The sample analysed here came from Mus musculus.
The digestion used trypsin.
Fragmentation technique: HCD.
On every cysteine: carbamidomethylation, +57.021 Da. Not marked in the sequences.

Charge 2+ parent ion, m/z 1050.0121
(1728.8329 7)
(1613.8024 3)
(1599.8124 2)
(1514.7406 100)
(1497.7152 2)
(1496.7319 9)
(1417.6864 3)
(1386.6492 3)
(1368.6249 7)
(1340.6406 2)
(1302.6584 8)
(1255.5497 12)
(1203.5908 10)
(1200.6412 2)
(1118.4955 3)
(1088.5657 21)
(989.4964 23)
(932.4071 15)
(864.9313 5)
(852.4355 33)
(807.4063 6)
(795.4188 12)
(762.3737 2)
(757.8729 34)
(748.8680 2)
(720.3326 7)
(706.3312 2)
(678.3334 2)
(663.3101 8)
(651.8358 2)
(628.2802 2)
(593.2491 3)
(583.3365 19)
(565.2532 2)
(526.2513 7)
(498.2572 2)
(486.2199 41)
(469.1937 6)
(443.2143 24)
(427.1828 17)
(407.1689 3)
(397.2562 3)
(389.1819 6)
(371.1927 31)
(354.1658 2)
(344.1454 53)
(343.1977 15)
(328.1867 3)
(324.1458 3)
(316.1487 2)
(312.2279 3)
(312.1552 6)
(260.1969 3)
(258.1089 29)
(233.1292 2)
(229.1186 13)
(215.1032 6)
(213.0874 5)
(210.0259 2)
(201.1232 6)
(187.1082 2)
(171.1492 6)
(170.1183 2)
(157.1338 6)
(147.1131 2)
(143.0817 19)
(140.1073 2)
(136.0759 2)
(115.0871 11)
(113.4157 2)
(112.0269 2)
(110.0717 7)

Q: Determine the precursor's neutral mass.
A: In daltons, 2098.010, from (m/z − 1.00728) × 2.

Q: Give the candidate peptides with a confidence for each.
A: [+43.0058]-VDIDVPDVDVHGPDWHLK
Confidence: fairly confident
Not ruled out: none in contention

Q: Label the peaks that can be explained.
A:
110.0717 Imm-H
115.0871 a1
143.0817 b1
147.1131 y1
187.1082 int. DV-CO
201.1232 int. DI-CO
213.0874 int. PD
215.1032 int. DV
229.1186 int. DI
258.1089 b2
260.1969 y2
312.1552 int. DVP
324.1458 int. WH
328.1867 int. IDV
343.1977 a3
344.1454 int. DID
371.1927 b3
397.2562 y3
407.1689 int. HGPD
427.1828 int. DVPD
443.2143 int. DIDV
486.2199 b4
526.2513 int. PDVDV
583.3365 y4
651.8358 y11^2
663.3101 int. PDVDVH
748.8680 y13-H2O^2
757.8729 y13^2
795.4188 y6
807.4063 y14^2
852.4355 y7
989.4964 y8
1088.5657 y9
1203.5908 y10
1302.6584 y11
1417.6864 y12
1496.7319 y13-H2O
1497.7152 y13-NH3
1514.7406 y13
1613.8024 y14
1728.8329 y15